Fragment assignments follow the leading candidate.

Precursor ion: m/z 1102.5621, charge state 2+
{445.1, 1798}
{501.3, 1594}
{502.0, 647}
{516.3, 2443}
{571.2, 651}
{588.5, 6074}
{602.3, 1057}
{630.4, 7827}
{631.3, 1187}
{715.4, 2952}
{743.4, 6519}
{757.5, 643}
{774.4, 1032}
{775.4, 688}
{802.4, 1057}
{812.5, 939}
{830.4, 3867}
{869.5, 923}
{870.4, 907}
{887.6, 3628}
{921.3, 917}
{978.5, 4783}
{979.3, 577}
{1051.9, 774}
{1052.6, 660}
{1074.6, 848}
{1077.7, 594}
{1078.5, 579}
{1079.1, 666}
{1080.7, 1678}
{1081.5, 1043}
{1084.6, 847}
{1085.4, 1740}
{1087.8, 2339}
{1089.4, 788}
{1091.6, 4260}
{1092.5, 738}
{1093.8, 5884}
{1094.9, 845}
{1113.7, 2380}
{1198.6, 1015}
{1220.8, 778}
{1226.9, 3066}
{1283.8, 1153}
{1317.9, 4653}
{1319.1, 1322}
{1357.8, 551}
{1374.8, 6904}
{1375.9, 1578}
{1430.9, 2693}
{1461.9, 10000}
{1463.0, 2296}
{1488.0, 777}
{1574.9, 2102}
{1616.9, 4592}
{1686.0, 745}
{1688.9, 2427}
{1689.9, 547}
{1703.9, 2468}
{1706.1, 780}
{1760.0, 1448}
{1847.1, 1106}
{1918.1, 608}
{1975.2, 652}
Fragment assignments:
1461.9  y14
630.4  b5
1374.8  y13
743.4  b6
588.5  y5
1093.8  precursor-18^2
978.5  y9
1317.9  y12
1616.9  b15
1091.6  y10
830.4  b7
887.6  b8
1226.9  b11
715.4  a6
1430.9  b13
1703.9  b16
516.3  b4
1688.9  y16
1113.7  b10
1463.0  y14 13C
1574.9  y15
445.1  b3
501.3  y4
1375.9  y13 13C
1760.0  y17
631.3  b5 13C
1283.8  b12
1847.1  y18
802.4  a7
774.4  y7
812.5  b7-18
869.5  b8-18
921.3  y8
1074.6  y10-17
1220.8  y11
1488.0  b14
1686.0  b16-18
1092.5  y10 13C
571.2  y5-17
757.5  y7-17
1918.1  y19
979.3  y9 13C
1357.8  y13-17
1689.9  y16 13C
Ranking:
* (+229.16)-GASANLSGPELGFGESPQTR, 0.99
Molecular formula: C91[13C]4H151N26[15N]O33
Calculated mass: 2203.1072 Da
Precursor error: +1.1 ppm
Backbone bonds with an ion: 16 of 19
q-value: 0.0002
Species: Paratrimastix pyriformis
Observed mass: 2203.110 Da
Residues the ladder does not order: P17-R20

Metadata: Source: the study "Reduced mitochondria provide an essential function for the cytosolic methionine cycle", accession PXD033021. Sample: Paratrimastix pyriformis. Sample conditions: material: cells; tmt channels: differential centrifugation subcellular fractions (LOPIT). The peptides come from proteins digested with trypsin. Peptides were fragmented with CID and the spectra were recorded on Orbitrap Fusion. The fragment scans are low resolution (about ±0.5 m/z).